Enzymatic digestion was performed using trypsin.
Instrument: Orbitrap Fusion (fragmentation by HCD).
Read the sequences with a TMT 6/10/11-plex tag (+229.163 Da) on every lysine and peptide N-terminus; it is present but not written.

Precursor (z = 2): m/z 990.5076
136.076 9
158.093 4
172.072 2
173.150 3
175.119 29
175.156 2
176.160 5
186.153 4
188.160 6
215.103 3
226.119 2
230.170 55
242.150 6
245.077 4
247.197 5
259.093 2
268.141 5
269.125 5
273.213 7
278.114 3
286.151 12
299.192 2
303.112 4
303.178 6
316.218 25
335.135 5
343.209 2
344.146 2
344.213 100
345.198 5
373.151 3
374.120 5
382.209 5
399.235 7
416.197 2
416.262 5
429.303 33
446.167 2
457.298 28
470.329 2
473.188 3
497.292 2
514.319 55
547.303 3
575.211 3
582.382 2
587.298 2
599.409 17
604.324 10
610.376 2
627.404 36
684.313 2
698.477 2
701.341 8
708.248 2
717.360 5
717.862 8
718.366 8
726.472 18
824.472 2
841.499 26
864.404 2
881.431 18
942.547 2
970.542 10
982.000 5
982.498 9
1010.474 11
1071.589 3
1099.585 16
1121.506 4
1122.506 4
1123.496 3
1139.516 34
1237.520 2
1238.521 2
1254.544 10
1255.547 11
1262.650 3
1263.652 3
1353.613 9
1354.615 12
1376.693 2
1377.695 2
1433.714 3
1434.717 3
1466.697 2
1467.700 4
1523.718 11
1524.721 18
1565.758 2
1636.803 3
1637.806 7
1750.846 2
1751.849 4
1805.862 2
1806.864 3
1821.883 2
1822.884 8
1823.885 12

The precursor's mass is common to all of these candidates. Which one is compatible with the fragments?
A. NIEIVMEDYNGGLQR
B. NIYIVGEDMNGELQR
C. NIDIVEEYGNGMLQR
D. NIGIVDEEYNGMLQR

Answer: D

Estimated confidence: 0.99
Annotation: 136.08 immonium Y | 158.09 y1-NH3+ | 172.07 int(NG) | 175.12 y1+ | 215.10 int(VD) | 230.17 cleaved tag | 242.15 int(LQ) | 245.08 int(DE) | 259.09 int(EE) | 278.11 int(YN) | 286.15 y2-NH3+ | 303.11 int(NGM) | 303.18 y2+ | 316.22 a1+ | 335.14 int(YNG) | 344.15 int(VDE) | 344.21 b1+ | 374.12 int(DEE) | 399.24 y3-NH3+ | 416.20 int(NGML) | 416.26 y3+ | 429.30 a2+ | 457.30 b2+ | 473.19 int(VDEE) | 497.29 b3-NH3+ | 514.32 b3+ | 547.30 y4+ | 587.30 y5-NH3+ | 599.41 a4+ | 604.32 y5+ | 610.38 b4-NH3+ | 627.40 b4+ | 698.48 a5+ | 701.34 y6-NH3+ | 718.37 y6+ | 726.47 b5+ | 824.47 b6-NH3+ | 841.50 b6+ | 864.40 y7-NH3+ | 881.43 y7+ | 942.55 a7+ | 970.54 b7+ | 982.00 precursor-NH3++ | 982.50 precursor-NH3++ iso1 | 1010.47 y8+ | 1071.59 a8+ | 1099.59 b8+ | 1121.51 y9-H2O+ | 1122.51 y9-H2O+ iso1 | 1139.52 y9+ | 1237.52 y10-NH3+ | 1238.52 y10-NH3+ iso1 | 1254.54 y10+ | 1255.55 y10+ iso1 | 1262.65 b9+ | 1263.65 b9+ iso1 | 1353.61 y11+ | 1354.62 y11+ iso1 | 1376.69 b10+ | 1377.70 b10+ iso1 | 1433.71 b11+ | 1434.72 b11+ iso1 | 1466.70 y12+ | 1467.70 y12+ iso1 | 1523.72 y13+ | 1524.72 y13+ iso1 | 1636.80 y14+